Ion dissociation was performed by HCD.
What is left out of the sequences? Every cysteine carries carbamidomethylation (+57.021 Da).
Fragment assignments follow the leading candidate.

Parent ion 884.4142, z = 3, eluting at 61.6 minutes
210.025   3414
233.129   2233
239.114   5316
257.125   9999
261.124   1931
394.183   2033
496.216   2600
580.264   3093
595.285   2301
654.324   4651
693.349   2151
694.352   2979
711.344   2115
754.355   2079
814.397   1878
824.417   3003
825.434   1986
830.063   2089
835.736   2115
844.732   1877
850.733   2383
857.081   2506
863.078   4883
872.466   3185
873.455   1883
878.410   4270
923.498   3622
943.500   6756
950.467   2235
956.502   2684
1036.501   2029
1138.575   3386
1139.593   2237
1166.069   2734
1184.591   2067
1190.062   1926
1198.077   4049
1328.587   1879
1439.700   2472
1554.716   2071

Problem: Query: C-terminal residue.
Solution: T, threonine.

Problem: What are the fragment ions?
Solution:
257.125  y2
394.183  y3
580.264  y4
693.349  y5
830.063  y20+++
261.124  b2
923.498  b8
1138.575  b10
1439.700  b12
1554.716  b13
1036.501  b17++
1198.077  b19++
239.114  y2-H2O
654.324  b11-NH3++
711.344  b12-H2O++
233.129  a2
878.410  precursor-H2O+++

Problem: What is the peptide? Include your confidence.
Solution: YPIEHGIITNWDDM(+15.99)EKIWHHT - 99%